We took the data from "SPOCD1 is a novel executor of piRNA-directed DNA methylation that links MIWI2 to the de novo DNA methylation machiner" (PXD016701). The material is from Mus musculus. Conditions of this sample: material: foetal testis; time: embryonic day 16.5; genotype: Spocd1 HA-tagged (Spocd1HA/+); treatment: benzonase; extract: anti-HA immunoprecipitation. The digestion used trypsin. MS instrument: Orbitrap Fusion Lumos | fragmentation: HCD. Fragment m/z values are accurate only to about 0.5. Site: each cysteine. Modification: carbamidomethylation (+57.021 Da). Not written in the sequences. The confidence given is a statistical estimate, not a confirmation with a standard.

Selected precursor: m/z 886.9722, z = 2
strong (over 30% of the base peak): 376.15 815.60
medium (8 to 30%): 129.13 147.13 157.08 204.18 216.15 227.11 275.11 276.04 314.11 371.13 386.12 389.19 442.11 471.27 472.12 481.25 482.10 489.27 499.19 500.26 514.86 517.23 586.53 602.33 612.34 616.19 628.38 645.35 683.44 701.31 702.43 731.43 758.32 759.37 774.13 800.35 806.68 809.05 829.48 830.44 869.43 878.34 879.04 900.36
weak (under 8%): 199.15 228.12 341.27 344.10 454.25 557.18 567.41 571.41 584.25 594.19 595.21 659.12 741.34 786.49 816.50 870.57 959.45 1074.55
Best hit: GVVDEQASSAALKEQLK (prob. 0.99)
Modifications: none
Cleavages seen: 9 of 16
Source protein: Protein phosphatase 1 regulatory subunit 21 (Ppp1r21, Q3TDD9)
Position in protein: 30-46
Taxon: Mus musculus
Marked peaks:
* 129.13 = a(2)+ or y(1)-H2O+
* 147.13 = y(1)+
* 157.08 = b(2)+
* 371.13 = b(4)+
* 517.23 = y(4)+
* 628.38 = b(6)+ or y(5)-NH3+
* 645.35 = y(5)+
* 758.32 = y(6)+ or a(8)+
* 759.37 = y(14)++
* 786.49 = b(8)+
* 809.05 = y(15)++
* 829.48 = y(7)+
* 1074.55 = y(10)+